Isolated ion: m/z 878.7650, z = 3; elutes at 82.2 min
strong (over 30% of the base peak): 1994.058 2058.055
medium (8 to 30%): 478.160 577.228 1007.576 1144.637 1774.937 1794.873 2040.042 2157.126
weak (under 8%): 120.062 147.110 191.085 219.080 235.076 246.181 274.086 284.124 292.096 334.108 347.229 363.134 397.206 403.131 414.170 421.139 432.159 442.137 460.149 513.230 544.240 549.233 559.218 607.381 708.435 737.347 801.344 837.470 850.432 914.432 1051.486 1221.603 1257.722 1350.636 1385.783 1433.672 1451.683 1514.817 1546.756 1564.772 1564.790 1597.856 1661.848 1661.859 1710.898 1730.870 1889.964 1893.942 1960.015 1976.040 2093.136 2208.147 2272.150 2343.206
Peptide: GSM[+15.9949]ADVPADLM[+15.9949]EQIHGLETLFTVK (0.99)
Elemental formula: C114H184N28O39S2; Theoretical neutral mass: 2633.2717 Da; Mass error: +0.6 ppm; Bonds covered: 17 of 23; Measured neutral mass: 2633.273 Da; Residues whose order the peaks leave open: G1-M3, P7-A8, G16-L17, L20-F21, V23-K24
Peak identities:
y18 2058.06
y18-CH4SO 1994.06
y10 1144.64
y9 1007.58
b5 478.16
y19 2157.13
b6 577.23
y18-H2O 2040.04
y15 1774.94
b3 292.10
b6-H2O 559.22
b5-H2O 460.15
int M[+15.9949]AD 334.11
b6-CH4SO 513.23
y11 1257.72
y16 1889.96
y20 2272.15
y19-CH4SO 2093.14
y3 347.23
int PAD 284.12
y21 2343.21
b4 363.13
int M[+15.9949]A 219.08
y13 1514.82
b3-H2O 274.09
a6 549.23
int PADL 397.21
y12 1385.78
y7 837.47
y6 708.44
y2 246.18
y20-CH4SO 2208.15
int SM[+15.9949]AD 421.14
y14-CH4SO 1597.86
int PADLM[+15.9949] 544.24
y5 607.38
int M[+15.9949]A-CO 191.09
y14 1661.86
int SM[+15.9949] 235.08

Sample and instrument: Enzyme used for proteolysis: trypsin.